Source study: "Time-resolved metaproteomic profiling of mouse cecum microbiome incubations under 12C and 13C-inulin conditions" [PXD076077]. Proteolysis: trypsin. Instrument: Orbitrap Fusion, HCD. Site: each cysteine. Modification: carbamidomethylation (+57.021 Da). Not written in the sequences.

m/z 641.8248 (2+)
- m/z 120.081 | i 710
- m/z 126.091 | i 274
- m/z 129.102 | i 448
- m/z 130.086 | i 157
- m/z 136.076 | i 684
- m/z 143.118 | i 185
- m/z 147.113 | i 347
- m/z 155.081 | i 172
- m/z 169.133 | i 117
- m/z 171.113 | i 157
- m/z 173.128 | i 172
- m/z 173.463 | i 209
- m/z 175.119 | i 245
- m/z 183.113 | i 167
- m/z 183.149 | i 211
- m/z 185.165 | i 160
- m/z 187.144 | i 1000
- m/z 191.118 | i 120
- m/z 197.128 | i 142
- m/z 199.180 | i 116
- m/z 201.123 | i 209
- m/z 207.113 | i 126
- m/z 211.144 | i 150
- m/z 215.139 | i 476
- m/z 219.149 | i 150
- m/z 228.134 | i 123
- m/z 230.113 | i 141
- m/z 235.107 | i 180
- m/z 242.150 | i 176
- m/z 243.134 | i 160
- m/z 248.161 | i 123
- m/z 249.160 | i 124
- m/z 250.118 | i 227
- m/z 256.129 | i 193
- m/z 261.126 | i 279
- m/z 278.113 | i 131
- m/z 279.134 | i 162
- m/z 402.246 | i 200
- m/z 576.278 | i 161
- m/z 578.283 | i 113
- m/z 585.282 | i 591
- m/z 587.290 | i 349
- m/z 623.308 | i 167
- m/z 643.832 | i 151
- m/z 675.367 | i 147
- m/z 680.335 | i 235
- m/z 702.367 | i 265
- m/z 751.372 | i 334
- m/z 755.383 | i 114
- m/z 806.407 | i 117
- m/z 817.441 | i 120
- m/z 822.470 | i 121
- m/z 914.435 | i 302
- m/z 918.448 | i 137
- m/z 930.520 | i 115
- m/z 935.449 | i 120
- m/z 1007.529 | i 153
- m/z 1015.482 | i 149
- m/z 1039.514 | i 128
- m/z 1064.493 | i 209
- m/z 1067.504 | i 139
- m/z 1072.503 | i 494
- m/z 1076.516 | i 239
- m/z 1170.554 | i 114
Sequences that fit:
1. LPGTYAYDNLR | very strong, 99%
Mods: none; Calculated mass: 1281.6354 Da; Intensity explained: 27%; Backbone bonds with an ion: 8 of 10; Order not shown by the fragments: Y7-D8, N9-L10
Peak annotations:
- 175.119: y1+
- 402.246: y3+
- 680.335: y5+
- 751.372: y6+
- 914.435: y7+
- 1015.482: y8+
- 1072.503: y9+
- 585.282: y10++
- 211.144: b2+
- 576.278: y10-H2O++
- 183.149: a2+
- 256.129: int(PGT)
- 136.076: imm. Y